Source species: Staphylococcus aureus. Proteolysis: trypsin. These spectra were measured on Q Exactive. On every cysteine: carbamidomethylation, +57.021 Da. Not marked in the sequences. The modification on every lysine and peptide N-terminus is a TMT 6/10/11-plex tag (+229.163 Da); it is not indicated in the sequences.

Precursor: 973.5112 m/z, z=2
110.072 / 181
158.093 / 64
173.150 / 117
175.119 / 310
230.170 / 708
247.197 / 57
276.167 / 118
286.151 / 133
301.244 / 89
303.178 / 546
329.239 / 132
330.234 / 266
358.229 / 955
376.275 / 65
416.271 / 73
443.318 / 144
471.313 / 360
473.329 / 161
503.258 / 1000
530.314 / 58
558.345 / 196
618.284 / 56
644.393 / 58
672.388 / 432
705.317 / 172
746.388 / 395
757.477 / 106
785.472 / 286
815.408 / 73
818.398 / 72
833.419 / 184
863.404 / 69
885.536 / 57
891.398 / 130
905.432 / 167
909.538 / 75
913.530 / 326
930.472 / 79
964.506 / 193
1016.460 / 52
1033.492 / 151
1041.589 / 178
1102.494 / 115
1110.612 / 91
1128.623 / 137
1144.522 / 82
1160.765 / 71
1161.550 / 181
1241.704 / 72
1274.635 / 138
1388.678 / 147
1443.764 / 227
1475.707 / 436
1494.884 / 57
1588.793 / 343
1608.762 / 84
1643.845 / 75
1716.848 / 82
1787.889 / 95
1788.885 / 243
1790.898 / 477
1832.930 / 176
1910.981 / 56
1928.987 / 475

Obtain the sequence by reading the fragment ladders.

Converting the precursor at m/z 973.5112 (2+) to neutral mass gives 1945.008 Da.

y ions read from the C-terminal end; the starting point is water plus a proton (19.018):
y1 175.119: +156.101 = R
y2 303.178: +128.059 = Q
y4 503.258: +200.080 = tentatively A + E, order unknown
y5 618.284: +115.026 = D
y6 705.317: +87.033 = S
y7 818.398: +113.081 = L/I
y8 905.432: +87.034 = S
y9 1033.492: +128.060 = Q
y10 1161.550: +128.058 = Q
y11 1274.635: +113.085 = L/I
y12 1388.678: +114.043 = N
y13 1475.707: +87.029 = S
y14 1588.793: +113.086 = L/I
Remainder from the last y ion to MH+: 357.22 = Q with the terminal +229.16

b series, reading in from the N-terminus, initial value a proton (1.007):
b1 358.229: +357.222 = Q with the terminal +229.16
b2 471.313: +113.084 = L/I
b3 558.345: +87.032 = S
b4 672.388: +114.043 = N
b5 785.472: +113.084 = L/I
b6 913.530: +128.058 = Q
b7 1041.589: +128.059 = Q
b8 1128.623: +87.034 = S
b9 1241.704: +113.081 = L/I
b11 1443.764: +202.060 = tentatively A + M, or D + S, order unknown
b13 1643.845: +200.081 = tentatively A + E, order unknown
End of the b ladder to MH+ - H2O: 284.16 = tentatively Q + R, order unknown

Putting the steps together: QLSNLQQSLSD{200.081}QR. This is not a full sequence. I and L are not distinguished.

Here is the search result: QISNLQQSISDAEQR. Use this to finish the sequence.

200.081 Da is AE, whose residues add up to 200.080.
Whole peptide: calculated 1945.007 Da, measured 1945.008.

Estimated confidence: 0.99
Assignments: 158.093 = y1-NH3, 175.119 = y1, 230.170 = tag ion, 286.151 = y2-NH3, 303.178 = y2, 330.234 = a1, 358.229 = b1, 443.318 = a2, 471.313 = b2, 503.258 = y4, 558.345 = b3, 618.284 = y5, 644.393 = a4, 672.388 = b4, 705.317 = y6, 757.477 = a5, 785.472 = b5, 818.398 = y7, 885.536 = a6, 905.432 = y8, 913.530 = b6, 964.506 = p-H2O++, 1016.460 = y9-NH3, 1033.492 = y9, 1041.589 = b7, 1110.612 = b8-H2O, 1128.623 = b8, 1144.522 = y10-NH3, 1161.550 = y10, 1241.704 = b9, 1274.635 = y11, 1388.678 = y12, 1443.764 = b11, 1475.707 = y13, 1588.793 = y14, 1643.845 = b13